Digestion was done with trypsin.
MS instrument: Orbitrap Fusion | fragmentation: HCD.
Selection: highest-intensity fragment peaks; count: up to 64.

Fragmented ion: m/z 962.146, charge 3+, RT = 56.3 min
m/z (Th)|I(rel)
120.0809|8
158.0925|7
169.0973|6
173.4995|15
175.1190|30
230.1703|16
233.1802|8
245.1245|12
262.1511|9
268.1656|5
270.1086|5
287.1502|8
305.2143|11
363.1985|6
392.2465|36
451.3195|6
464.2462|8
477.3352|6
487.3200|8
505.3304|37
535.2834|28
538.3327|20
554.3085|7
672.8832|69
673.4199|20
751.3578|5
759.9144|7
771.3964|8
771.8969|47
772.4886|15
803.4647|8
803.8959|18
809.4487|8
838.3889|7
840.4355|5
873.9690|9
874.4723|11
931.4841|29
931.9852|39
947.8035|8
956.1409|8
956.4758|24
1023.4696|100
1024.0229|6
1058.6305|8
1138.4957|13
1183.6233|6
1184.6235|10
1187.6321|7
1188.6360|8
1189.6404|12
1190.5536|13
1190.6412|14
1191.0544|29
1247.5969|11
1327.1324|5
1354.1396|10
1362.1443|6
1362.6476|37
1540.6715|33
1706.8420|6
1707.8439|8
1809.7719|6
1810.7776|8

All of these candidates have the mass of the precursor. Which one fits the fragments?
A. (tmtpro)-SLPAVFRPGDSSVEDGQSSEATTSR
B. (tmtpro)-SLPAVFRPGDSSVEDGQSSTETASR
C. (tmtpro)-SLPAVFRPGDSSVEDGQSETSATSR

A, namely (tmtpro)-SLPAVFRPGDSSVEDGQSSEATTSR. Number of matched b and y ions: 23 for A, 20 for B and 21 for C.

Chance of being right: 0.99
Peaks accounted for:
ion	m/z
y1 +R	175.1190
y2 +S	262.1511
y3 +T	363.1985
y4 +T	464.2462
y5 +A	535.2834
y7 +SE	751.3578
y8 +S	838.3889
y10 +GQ	1023.4696
y11 +D	1138.4957
y15	1540.6715
y18 +PGD	1809.7719
y23++	1190.5536
b1 +(tmtpro)-S	392.2465
b2 +L	505.3304
b4 +PA	673.4199
b5 +V	772.4886
b7++ +FR	538.3327
b10++ +PGD	672.8832
b12++ +SS	759.9144
b13++ +V	809.4487
b14++ +E	873.9690
b15++ +D	931.4841
b17++ +GQ	1024.0229
y1-NH3	158.0925
y2-NH3	245.1245
b2-H2O	487.3200
b7-NH3	1058.6305
a2	477.3352
precursor-H2O+++	956.1409
precursor-NH3+++	956.4758
internal PA	169.0973
internal PAV	268.1656
internal PGD	270.1086
imm. F	120.0809
intact tag	305.2143
b14++ isotope	874.4723
b15++ isotope	931.9852
y23++ isotope	1191.0544
y18 isotope	1810.7776